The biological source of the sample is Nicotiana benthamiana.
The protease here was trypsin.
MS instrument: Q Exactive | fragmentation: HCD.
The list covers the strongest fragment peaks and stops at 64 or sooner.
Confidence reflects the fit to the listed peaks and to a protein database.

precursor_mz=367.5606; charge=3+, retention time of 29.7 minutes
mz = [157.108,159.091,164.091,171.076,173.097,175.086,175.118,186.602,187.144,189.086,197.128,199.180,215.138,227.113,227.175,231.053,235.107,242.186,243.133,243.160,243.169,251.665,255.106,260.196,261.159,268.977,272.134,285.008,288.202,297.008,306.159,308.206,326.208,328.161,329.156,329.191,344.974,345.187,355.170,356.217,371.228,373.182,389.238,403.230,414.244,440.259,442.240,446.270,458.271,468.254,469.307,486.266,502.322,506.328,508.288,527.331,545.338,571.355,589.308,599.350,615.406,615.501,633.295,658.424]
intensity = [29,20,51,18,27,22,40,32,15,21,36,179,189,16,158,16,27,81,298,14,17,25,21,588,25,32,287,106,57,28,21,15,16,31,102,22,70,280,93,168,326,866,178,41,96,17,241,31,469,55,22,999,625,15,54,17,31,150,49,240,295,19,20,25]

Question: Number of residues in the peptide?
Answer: It has 9 residues.

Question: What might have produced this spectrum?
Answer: LSRELELLK (0.95)

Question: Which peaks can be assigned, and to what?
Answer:
187.144  y3++
242.186  y2-H2O
243.169  y2-NH3
251.665  y4++
260.196  y2
308.206  y5++
355.170  int(SRE-H2O)
356.217  int(LEL)
373.182  int(SRE)
458.271  a4
468.254  b4-H2O
486.266  b4
502.322  y4
571.355  a5
599.350  b5
615.406  y5

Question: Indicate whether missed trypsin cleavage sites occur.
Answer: 1 in total, after R3.